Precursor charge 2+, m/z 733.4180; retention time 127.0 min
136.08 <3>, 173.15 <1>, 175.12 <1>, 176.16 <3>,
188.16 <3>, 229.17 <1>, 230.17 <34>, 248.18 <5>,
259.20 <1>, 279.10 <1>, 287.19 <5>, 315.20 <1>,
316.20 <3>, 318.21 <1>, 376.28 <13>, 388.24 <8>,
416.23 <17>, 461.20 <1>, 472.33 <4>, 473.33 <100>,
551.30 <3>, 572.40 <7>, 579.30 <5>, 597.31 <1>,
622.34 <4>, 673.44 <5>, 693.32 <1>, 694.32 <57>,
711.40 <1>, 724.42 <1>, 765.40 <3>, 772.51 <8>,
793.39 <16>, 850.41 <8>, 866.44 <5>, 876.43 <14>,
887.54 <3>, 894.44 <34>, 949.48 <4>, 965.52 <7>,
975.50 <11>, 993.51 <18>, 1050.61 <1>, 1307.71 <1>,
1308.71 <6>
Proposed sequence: (+229.16)-GEYDVTVPK(+229.16)
ID confidence: 99%
Alternatives: none close
Elemental formula: C61[13C]8H110N12[15N]2O20
Precursor mass error: -1.1 ppm
Bonds covered: 8 of 8
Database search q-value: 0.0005
Measured neutral mass: 1464.821 Da
Order not shown by the fragments: none
Fragment ions: imm Y (136.08); whole tag (230.17); a1 (259.20); int(YD) (279.10); b1 (287.19); y1 (376.28); a2 (388.24); b2 (416.23); y2 (473.33); a3 (551.30); y3 (572.40); b3 (579.30); y4 (673.44); b4 (694.32); parent-H2O(2+) (724.42); a5 (765.40); y5 (772.51); b5 (793.39); a6 (866.44); b6-H2O (876.43); y6 (887.54); b6 (894.44); a7 (965.52); b7-H2O (975.50); b7 (993.51); y7 (1050.61)

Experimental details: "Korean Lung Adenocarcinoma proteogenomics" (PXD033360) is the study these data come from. The sample derives from Homo sapiens. Peptides were produced with trypsin as the protease. Spectra from Q Exactive, fragmentation method HCD.